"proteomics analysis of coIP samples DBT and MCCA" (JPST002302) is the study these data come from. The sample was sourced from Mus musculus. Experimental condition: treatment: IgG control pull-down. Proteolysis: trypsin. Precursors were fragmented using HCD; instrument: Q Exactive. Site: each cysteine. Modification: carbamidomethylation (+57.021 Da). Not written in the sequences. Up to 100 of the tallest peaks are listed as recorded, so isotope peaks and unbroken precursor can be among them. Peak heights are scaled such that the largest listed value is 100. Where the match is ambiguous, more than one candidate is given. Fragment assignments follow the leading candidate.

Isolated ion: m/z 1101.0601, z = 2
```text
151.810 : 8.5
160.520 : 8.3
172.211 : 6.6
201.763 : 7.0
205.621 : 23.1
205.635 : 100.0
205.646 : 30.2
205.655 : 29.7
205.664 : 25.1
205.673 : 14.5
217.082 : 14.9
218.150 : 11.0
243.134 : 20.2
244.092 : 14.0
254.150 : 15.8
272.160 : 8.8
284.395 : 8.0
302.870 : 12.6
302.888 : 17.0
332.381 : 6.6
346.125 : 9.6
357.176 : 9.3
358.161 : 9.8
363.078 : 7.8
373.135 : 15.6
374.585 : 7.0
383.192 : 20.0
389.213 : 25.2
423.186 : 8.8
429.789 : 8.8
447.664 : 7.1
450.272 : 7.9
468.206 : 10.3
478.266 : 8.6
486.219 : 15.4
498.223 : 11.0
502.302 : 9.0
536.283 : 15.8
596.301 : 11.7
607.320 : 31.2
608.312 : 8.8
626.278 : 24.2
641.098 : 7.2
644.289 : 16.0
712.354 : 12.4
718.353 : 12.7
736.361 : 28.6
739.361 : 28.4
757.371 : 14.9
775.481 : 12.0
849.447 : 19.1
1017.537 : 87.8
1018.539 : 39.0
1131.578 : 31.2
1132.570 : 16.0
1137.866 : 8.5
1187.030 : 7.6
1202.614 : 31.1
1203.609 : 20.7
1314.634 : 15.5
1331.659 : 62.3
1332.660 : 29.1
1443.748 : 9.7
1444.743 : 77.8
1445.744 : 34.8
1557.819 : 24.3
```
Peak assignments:
y2	218.150
y4	389.213
y5	536.283
y6	607.320
y7	736.361
y8	849.447
y10	1017.537
y11	1131.578
y12	1202.614
y13	1331.659
y14	1444.743
y15	1557.819
b3	272.160
b6	644.289
b7	757.371
y7-H2O	718.353
y13-NH3	1314.634
b3-H2O	254.150
b4-H2O	383.192
b5-H2O	498.223
b6-H2O	626.278
b7-H2O	739.361
internal-LE	243.134
internal-DQ	244.092
internal-DQI	357.176
internal-LED	358.161
internal-EDQ	373.135
internal-LEDQ	486.219
y10 isotope	1018.539
y12 isotope	1203.609
y13 isotope	1332.660
y14 isotope	1445.744
Possible sequences:
1. GTLEDQIIQ[+0.9840]ANPALEAFGNAK (98%)
Mods: deamidation on Q9; Monoisotopic mass: 2200.1012 Da; Precursor error: +2.0 ppm; Bonds covered: 13 of 20; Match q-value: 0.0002; Neutral mass: 2200.106 Da; Residues the ladder does not order: G1-L3, E4-Q6, P12-A13, G18-N19, A20-K21